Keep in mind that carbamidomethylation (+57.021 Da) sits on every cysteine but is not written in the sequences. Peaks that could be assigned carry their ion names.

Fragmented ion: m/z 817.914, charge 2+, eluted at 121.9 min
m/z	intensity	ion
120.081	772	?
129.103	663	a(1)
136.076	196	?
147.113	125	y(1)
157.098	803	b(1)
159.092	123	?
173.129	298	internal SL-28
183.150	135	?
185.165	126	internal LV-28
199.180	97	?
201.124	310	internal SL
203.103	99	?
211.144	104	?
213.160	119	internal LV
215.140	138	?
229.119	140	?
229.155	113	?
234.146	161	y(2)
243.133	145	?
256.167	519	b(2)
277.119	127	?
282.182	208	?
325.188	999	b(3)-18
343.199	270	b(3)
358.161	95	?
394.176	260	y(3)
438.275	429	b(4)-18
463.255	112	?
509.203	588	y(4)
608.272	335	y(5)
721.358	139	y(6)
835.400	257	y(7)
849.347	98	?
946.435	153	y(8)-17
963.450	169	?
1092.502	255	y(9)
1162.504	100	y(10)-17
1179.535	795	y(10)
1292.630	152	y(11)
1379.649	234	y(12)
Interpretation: [Carbamyl]-LVSLSEQNLVDCSK (good)
Molecular formula: C67H115N19O26S | Calculated mass: 1633.7981 Da | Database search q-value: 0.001 | Source protein: Cathepsin L (NEMVEDRAFT_v1g180651, A7RPY5) | Protein's organism: Nematostella vectensis | Order not fixed by the main ion series: E6-Q7

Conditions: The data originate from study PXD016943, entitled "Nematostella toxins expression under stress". Species sampled: Nematostella vectensis. Sample conditions: material: whole polyps (3 females pooled); strain: North Carolina population; treatment: control (20 °C, normal conditions). The protease here was trypsin. Fragmentation by HCD; spectra measured on Q Exactive.